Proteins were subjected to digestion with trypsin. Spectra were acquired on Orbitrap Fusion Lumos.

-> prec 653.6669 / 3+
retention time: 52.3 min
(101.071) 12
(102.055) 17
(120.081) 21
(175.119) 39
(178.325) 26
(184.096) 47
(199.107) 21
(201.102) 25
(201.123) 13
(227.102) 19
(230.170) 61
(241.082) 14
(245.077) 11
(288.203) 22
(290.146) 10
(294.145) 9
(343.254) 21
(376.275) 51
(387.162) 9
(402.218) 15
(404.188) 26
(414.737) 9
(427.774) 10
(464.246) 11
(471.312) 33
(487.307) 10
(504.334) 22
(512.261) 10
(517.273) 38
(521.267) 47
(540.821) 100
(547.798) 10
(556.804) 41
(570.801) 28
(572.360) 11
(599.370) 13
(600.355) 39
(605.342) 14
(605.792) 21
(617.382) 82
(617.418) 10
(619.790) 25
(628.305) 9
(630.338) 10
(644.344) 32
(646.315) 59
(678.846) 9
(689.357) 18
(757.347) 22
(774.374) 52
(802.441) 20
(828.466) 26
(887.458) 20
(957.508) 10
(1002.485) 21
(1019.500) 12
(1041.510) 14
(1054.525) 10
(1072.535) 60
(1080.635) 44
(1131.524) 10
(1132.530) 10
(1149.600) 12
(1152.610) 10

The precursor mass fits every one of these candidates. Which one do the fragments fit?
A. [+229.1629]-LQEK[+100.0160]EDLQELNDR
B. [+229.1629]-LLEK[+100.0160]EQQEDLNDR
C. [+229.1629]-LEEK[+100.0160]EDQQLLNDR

The answer is [+229.1629]-LQEK[+100.0160]EDLQELNDR, option A.

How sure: probable
Assigned peaks:
imm Q 101.07
imm E 102.06
y1 175.12
whole tag 230.17
y2 290.15
b1 343.25
y3-NH3 387.16
y3 404.19
b4++ 414.74
b2 471.31
y4 517.27
a3 572.36
b3 600.36
y5-H2O 628.31
y5 646.32
y6-NH3 757.35
y6 774.37
b4 828.47
y7 887.46
b5 957.51
y8 1002.49
b6-H2O 1054.53
b6 1072.54
y9 1131.52
y9 iso1 1132.53